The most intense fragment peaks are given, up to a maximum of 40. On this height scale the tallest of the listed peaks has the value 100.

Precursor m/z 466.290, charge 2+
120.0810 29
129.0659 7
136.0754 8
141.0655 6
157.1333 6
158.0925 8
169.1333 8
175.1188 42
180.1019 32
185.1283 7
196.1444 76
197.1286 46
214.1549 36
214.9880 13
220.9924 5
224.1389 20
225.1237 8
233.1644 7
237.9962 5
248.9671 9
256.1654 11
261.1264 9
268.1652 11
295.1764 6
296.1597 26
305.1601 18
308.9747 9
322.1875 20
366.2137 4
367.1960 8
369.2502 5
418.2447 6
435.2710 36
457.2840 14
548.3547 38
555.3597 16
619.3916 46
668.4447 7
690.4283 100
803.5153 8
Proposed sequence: QLAALLFR
Assignment confidence: 0.99
Modified residues: none; Elemental formula: C44H74N12O10; Monoisotopic mass: 930.5651 Da; Matched intensity: 65%; Bonds covered: 7 of 7; Protein: Importin N-terminal domain-containing protein (PTSG_10377, F2UR49); Location: 58-65; Order not shown by the fragments: none
Ion assignments: y6 at 690.4283, y5 at 619.3916, y1 at 175.1188, y4 at 548.3547, y3 at 435.2710, a2 at 214.1549, immonium F at 120.0810, b3-NH3 at 296.1597, y2 at 322.1875, b2-H2O at 224.1389, y2-NH3 at 305.1601, prec-H2O++ at 457.2840, internal-LAA at 256.1654, b4-NH3 at 367.1960, y1-NH3 at 158.0925, b2-NH3 at 225.1237, y7 at 803.5153, internal-LA at 185.1283, y3-NH3 at 418.2447, internal-LA-CO at 157.1333, b3-H2O at 295.1764, internal-LAAL at 369.2502, b4-H2O at 366.2137

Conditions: Proteins were digested with trypsin.